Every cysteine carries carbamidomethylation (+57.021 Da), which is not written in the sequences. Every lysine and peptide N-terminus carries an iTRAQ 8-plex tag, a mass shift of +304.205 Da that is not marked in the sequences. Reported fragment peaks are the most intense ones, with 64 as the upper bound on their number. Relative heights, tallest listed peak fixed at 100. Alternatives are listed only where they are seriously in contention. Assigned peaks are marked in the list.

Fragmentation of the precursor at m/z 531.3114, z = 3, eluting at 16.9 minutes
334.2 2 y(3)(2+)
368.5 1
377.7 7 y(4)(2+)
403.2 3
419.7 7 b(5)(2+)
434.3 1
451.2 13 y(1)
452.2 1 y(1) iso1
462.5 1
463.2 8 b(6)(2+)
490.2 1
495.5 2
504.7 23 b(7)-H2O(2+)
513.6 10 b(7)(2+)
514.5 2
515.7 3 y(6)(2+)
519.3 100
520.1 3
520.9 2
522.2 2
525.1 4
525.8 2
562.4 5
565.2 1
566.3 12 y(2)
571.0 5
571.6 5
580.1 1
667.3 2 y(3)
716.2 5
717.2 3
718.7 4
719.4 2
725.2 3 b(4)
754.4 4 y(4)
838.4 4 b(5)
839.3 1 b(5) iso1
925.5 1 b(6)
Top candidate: ISGYISTDK [0.99]
Elemental formula: C57[13C]14H118N16[15N]2O22; Monoisotopic mass: 1590.9078 Da; Mass error: +2.8 ppm; Bonds covered: 6 of 8; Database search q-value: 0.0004; Protein: SED5-binding protein 3 (SFB3, P38810); Neutral mass: 1590.912 Da

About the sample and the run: Organism of origin: Saccharomyces cerevisiae. For digestion, trypsin was used. Dissociation method: CID. MS2 resolution: low (0.5 m/z tolerance).